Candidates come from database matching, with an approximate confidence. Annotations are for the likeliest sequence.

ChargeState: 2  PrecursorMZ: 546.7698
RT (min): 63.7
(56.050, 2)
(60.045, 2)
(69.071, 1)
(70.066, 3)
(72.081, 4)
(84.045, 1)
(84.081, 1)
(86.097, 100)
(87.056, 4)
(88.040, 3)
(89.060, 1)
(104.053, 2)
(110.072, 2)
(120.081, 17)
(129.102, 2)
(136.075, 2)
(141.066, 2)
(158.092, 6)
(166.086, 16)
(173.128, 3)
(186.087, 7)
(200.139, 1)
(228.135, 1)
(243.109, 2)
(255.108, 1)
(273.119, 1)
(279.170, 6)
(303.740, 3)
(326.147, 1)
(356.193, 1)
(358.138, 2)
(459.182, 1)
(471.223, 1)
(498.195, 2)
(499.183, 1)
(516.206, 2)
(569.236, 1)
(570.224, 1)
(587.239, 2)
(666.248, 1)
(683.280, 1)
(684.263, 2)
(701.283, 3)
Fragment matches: 60.045 is S immonium, 86.097 is L/I immonium, 87.056 is a1, 88.040 is D immonium, 120.081 is F immonium, 158.092 is a2, 166.086 is y1, 186.087 is b2, 200.139 is internal-NI-28, 228.135 is internal-NI, 243.109 is internal-GAN, 255.108 is b3-18, 273.119 is b3, 279.170 is y2, 326.147 is b4-18, 356.193 is internal-GANI, 459.182 is b5, 498.195 is b6-18, 516.206 is b6, 587.239 is b7, 684.263 is b8-17, 701.283 is b8
Matches: {"NASADGANILF": 0.99}
Theoretical neutral mass: 1091.5247 Da
Intensity explained: 83%
Cleavages seen: 8 of 10
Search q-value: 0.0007
Protein's organism: Fructobacillus tropaeoli
Precursor neutral mass: 1091.525 Da
Termini: one end was not made by the enzyme

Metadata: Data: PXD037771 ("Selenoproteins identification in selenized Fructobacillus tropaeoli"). Source organism: Fructobacillus tropaeoli. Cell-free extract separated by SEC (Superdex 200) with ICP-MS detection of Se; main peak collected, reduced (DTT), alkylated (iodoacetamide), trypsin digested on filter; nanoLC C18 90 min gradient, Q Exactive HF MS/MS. The sample: strain: CRL 2034; material: cell-free extract; medium: MRSf; time: 24 h growth; extract: size-exclusion chromatography selenium peak fraction, trypsin digest. The protease used was trypsin. MS/MS on Q Exactive HF, fragmentation by HCD.